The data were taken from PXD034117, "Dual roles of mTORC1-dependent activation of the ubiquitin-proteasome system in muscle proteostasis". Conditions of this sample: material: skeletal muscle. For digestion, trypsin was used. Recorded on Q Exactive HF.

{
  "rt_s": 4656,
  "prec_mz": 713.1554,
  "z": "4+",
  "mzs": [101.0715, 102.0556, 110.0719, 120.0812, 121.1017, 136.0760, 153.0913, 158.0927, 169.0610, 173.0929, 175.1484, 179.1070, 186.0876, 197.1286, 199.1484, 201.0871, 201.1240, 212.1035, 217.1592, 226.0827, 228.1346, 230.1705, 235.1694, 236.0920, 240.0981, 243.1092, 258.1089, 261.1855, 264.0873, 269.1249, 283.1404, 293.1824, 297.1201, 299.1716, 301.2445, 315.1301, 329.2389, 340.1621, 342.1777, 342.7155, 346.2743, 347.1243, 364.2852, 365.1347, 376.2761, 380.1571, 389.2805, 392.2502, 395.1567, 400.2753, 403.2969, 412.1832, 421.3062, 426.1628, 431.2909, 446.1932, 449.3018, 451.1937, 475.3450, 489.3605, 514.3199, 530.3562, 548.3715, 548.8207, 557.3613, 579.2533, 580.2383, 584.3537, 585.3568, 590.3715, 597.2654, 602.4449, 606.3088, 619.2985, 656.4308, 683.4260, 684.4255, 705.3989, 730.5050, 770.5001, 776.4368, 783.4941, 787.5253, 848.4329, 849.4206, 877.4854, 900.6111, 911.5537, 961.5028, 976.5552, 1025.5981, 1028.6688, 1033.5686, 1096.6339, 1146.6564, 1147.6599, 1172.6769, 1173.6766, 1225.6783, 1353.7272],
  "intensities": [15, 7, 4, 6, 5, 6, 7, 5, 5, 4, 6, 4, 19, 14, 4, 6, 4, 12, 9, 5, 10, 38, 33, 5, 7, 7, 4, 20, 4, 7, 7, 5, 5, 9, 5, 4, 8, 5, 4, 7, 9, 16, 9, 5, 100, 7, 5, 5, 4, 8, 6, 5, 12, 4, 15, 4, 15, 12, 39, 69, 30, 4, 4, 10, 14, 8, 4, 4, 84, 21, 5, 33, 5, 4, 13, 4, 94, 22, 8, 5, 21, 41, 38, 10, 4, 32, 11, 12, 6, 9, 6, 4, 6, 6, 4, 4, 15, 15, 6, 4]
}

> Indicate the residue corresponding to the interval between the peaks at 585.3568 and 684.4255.
Gap: 99.0687 | Match: valine (V) | Residue mass: 99.0684

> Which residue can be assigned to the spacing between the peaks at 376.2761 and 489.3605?
The gap equals 113.0844 and corresponds to leucine or isoleucine (L/I), which has a residue mass of 113.0841.

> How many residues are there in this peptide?
Peptide length = 23 residues.

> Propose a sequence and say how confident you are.
(tmt)-VANAVVQNAEQGPNAEQLGQLLK(tmt)
Confidence: confident, 99%

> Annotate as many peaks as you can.
101.0715 Imm-Q
102.0556 Imm-E
158.0927 int(AN-CO)
173.0929 int(AE-CO)
186.0876 int(AN)
201.0871 int(AE)
212.1035 int(PN)
228.1346 int(VQ)
230.1705 whole tag
240.0981 int(EQ-H2O)
243.1092 int(QN)
258.1089 int(EQ)
269.1249 int(GPN)
283.1404 int(QGP)
297.1201 int(NAE-H2O)
299.1716 int(QLG)
301.2445 a1
315.1301 int(NAE)
329.2389 b1
340.1621 int(GPNA)
342.1777 int(VQN)
376.2761 y1
400.2753 b2
412.1832 int(EQGP)
489.3605 y2
514.3199 b3
557.3613 a4
585.3568 b4
602.4449 y3
656.4308 a5
684.4255 b5
730.5050 y4
770.5001 y5-NH3
783.4941 b6
787.5253 y5
877.4854 y14^2+
900.6111 y6
911.5537 b7
1025.5981 b8
1028.6688 y7
1096.6339 b9
1225.6783 b10
1353.7272 b11

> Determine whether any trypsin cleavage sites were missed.
None.

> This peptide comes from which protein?
Serine/threonine-protein phosphatase 6 regulatory subunit 1 (Ppp6r1, Q7TSI3), residues 470 to 492.

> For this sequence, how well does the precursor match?
From the calculated m/z, 713.1526, an error of +3.9 ppm follows.